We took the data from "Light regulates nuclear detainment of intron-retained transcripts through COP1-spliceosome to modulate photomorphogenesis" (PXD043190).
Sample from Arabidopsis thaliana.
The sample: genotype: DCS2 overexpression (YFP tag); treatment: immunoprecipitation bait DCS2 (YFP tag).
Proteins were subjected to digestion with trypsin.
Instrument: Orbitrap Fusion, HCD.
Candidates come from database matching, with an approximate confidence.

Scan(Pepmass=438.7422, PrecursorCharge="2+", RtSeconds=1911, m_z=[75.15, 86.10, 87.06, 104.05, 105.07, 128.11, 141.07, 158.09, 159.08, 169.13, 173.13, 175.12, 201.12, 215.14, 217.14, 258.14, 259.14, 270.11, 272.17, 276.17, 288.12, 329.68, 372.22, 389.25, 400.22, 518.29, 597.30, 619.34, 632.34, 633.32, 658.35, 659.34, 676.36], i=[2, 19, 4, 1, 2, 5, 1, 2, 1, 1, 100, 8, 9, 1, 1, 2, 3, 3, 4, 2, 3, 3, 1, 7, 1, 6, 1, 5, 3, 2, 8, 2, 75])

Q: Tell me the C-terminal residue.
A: R = arginine.

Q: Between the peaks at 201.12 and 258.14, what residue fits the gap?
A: The gap is 57.02, which matches glycine (G), residue mass 57.02.

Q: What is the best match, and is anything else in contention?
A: SIGTELTR
Confidence: 0.99

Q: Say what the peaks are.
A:
86.10 imm. L/I
141.07 int(GT-H2O)
158.09 y1-NH3+
159.08 int(GT)
173.13 a2+
175.12 y1+
201.12 b2+
215.14 int(LT)
258.14 b3+
259.14 y2-NH3+
270.11 int(GTE-H2O)
276.17 y2+
288.12 int(GTE)
329.68 y6-H2O++
372.22 y3-NH3+
389.25 y3+
518.29 y4+
619.34 y5+
658.35 y6-H2O+
659.34 y6-NH3+
676.36 y6+